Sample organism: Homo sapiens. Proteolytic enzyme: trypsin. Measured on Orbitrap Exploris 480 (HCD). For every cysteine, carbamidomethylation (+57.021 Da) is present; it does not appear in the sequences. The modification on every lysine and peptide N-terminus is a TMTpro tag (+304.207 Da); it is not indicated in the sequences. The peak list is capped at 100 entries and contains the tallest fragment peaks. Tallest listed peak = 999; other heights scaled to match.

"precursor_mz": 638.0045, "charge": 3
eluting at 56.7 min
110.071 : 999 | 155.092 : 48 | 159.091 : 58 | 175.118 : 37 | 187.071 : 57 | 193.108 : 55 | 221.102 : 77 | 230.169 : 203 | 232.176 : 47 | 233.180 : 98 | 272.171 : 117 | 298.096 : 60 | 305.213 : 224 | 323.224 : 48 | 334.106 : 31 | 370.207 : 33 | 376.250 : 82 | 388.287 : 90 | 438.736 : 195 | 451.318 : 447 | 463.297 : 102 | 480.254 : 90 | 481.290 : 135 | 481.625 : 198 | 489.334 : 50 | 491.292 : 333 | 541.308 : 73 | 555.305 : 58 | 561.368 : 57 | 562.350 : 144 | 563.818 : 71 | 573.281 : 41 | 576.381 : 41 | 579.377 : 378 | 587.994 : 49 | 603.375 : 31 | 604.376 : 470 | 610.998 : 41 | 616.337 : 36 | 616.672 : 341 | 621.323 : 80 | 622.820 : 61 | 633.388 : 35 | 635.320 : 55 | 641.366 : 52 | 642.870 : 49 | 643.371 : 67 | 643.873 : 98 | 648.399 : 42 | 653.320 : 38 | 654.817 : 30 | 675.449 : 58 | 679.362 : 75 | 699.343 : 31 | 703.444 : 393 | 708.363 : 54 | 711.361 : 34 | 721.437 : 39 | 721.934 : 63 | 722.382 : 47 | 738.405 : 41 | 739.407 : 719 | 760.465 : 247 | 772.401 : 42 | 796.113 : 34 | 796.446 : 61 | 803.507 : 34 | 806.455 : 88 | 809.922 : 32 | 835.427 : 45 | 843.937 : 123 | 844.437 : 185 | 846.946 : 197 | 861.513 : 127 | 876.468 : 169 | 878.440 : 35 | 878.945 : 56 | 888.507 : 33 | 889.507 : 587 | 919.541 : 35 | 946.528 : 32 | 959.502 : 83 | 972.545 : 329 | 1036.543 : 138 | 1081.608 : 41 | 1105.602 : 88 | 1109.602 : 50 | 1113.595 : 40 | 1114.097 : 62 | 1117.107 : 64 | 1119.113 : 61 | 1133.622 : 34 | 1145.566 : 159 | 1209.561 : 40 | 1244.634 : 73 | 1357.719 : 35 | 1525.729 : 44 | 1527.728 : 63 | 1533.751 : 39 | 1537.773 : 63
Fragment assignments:
451.32,y1
579.38,y2
739.41,y3
370.21,y3++
876.47,y4
438.74,y4++
1209.56,y7
654.82,y8++
711.36,y9++
491.29,b1
604.38,b2
703.44,b3
760.47,b4
889.51,b5
1036.54,b6
561.37,y2-H2O
562.35,y2-NH3
722.38,y3-NH3
959.50,y5-CH4SO
1145.57,y7-CH4SO
1244.63,y8-CH4SO
622.82,y8-CH4SO++
1357.72,y9-CH4SO
679.36,y9-CH4SO++
972.55,b6-CH4SO
1109.60,b7-CH4SO
463.30,a1
576.38,a2
675.45,a3
861.51,a5
616.67,prec-CH4SO+++
187.07,int GE
298.10,int HC
334.11,int GEM[+15.9949]
110.07,imm. H
159.09,imm. W
305.21,intact tag
Possible identities:
1. WLVGEM[+15.9949]HCQK [99%]
Modifications: oxidation on M6
Chemical formula: C72[13C]14H136N18[15N]4O22S2
Monoisotopic mass: 1910.9992 Da
Precursor error: -3.9 ppm
Explained intensity: 64%
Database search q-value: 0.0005
Source protein: Complement component C7 (C7, P10643)
Species: Homo sapiens
Order not shown by the fragments: none